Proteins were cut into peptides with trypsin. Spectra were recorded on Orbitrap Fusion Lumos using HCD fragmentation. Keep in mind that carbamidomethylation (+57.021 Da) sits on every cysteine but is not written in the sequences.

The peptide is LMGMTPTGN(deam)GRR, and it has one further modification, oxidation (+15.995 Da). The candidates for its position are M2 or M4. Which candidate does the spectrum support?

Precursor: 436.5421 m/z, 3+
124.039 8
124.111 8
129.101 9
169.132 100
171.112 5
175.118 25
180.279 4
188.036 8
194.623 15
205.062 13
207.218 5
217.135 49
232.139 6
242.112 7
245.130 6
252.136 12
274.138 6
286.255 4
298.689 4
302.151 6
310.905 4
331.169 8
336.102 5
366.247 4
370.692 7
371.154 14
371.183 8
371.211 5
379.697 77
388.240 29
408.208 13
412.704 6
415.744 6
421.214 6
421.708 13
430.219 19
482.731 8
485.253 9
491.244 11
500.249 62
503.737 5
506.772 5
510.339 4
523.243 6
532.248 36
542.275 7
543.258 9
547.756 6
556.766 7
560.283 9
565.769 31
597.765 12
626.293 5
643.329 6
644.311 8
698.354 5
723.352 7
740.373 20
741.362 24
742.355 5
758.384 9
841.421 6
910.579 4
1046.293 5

The site is M4, that is, LMGM(ox)TPTGN(deam)GRR. Evidence: b2 at 245.130, b3 at 302.151 and y10++ at 532.248. Fits M4. Does not fit M2.

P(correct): 99%
Ions assigned: y1 at 175.118, y3 at 388.240, y3++ at 194.623, y4++ at 252.136, y5 at 560.283, y6++ at 331.169, y7 at 758.384, y7++ at 379.697, y8++ at 430.219, y9++ at 503.737, y10++ at 532.248, y11++ at 597.765, b2 at 245.130, b3 at 302.151, y3-NH3 at 371.211, y4-H2O at 485.253, y5-NH3 at 543.258, y6-NH3 at 644.311, y7-H2O at 740.373, y7-NH3 at 741.362, y7-H2O++ at 370.692, y7-NH3++ at 371.183, y8-H2O at 841.421, y8-H2O++ at 421.214, y8-NH3++ at 421.708, y10-CH4SO++ at 500.249, y10-H2O++ at 523.243, y11-CH4SO++ at 565.769, a2 at 217.135, internal GM(ox) at 205.062, internal MGM(ox) at 336.102, internal PTGN(deam) at 371.154